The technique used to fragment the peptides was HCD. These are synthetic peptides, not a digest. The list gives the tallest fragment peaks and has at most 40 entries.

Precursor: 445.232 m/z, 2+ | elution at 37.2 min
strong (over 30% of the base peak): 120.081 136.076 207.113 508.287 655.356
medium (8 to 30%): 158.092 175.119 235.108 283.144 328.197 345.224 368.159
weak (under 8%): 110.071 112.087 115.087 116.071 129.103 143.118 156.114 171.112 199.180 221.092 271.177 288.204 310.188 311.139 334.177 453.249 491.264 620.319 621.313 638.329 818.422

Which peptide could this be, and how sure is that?
AYFYGLR - very strong

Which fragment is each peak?
| m/z | ion |
|---|---|
| 112.09 | immonium R-NH3 |
| 120.08 | immonium F |
| 136.08 | immonium Y |
| 143.12 | int. GL-CO |
| 158.09 | y1-NH3 |
| 171.11 | int. GL |
| 175.12 | y1 |
| 207.11 | a2 |
| 221.09 | int. YG |
| 235.11 | b2 |
| 271.18 | y2-NH3 |
| 283.14 | int. YF-CO |
| 288.20 | y2 |
| 311.14 | int. YF |
| 328.20 | y3-NH3 |
| 334.18 | int. YGL |
| 345.22 | y3 |
| 368.16 | int. FYG |
| 491.26 | y4-NH3 |
| 508.29 | y4 |
| 638.33 | y5-NH3 |
| 655.36 | y5 |
| 818.42 | y6 |